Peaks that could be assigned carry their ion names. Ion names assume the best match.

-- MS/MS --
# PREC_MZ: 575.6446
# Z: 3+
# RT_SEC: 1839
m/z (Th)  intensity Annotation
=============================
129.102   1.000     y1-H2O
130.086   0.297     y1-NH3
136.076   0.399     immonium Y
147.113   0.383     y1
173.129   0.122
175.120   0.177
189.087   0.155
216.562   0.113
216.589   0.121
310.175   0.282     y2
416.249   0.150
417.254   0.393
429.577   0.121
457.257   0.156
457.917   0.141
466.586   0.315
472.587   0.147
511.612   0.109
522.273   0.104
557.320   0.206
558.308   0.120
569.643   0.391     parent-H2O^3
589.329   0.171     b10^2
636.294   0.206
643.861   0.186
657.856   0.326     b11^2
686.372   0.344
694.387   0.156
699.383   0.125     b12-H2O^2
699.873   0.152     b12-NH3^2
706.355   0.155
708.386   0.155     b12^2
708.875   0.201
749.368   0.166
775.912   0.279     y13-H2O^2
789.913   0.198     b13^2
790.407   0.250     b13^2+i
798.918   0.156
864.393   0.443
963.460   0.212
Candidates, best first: {"RFISIYRGPSHTYK": "probable"}
Molecular formula: C80H121N23O20; Calculated monoisotopic mass: 1723.9158 Da; Bonds covered: 4 of 13; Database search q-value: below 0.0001; From protein: Fibronectin type III domain-containing protein 3B (Fndc3b, Q6NWW9); Species: Mus musculus; Neutral mass: 1723.912 Da; Order not fixed by the main ion series: R1-S10

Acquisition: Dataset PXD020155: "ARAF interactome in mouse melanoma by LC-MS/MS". Source species: Mus musculus. Proteolysis: trypsin. Fragment spectra were generated by HCD and measured on Q Exactive HF-X.